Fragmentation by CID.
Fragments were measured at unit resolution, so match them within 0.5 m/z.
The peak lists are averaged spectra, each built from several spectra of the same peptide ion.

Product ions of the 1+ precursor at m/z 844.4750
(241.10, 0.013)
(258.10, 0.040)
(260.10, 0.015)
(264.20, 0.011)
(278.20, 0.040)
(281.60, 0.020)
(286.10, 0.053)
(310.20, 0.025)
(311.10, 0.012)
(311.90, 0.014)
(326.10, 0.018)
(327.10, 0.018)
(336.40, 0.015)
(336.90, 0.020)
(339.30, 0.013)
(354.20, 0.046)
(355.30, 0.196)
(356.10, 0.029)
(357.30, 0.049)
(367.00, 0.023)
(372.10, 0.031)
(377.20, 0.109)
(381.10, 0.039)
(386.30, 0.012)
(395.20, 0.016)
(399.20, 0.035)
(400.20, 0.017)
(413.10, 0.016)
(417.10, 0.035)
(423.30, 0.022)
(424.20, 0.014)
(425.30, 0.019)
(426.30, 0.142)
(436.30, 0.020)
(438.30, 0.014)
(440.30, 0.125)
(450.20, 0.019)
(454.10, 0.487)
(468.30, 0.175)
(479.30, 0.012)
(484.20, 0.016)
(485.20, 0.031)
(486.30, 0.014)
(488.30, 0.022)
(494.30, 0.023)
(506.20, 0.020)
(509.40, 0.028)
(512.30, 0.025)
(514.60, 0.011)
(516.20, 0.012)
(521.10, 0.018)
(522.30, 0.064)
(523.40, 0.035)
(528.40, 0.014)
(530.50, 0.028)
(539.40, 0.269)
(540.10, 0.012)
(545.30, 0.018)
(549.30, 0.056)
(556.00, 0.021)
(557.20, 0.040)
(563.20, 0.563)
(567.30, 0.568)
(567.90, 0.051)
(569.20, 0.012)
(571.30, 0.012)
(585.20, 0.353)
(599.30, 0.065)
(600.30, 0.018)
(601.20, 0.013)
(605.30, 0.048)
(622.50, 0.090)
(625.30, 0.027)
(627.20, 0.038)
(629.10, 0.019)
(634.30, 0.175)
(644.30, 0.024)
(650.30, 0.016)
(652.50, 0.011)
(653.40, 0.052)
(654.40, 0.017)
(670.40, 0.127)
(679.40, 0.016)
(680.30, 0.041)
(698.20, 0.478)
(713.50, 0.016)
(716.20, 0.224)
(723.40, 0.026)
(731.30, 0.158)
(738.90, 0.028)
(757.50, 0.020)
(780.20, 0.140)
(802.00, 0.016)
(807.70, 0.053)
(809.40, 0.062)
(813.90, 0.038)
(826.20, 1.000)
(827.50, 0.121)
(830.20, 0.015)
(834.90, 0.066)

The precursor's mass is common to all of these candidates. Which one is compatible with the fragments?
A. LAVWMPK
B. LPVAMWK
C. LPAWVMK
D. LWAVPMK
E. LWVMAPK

Select C (LPAWVMK). b and y ions matched to peaks: 3 for A, 6 for B, 8 for C, 5 for D and 6 for E.

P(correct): 99%
Annotated peaks:
y3	377.20
a4	440.30
b4	468.30
a5	539.40
y4	563.20
b5	567.30
y5	634.30
a6	670.40
b6	698.20
y6	731.30
parent-H2O	826.20
parent-NH3	827.50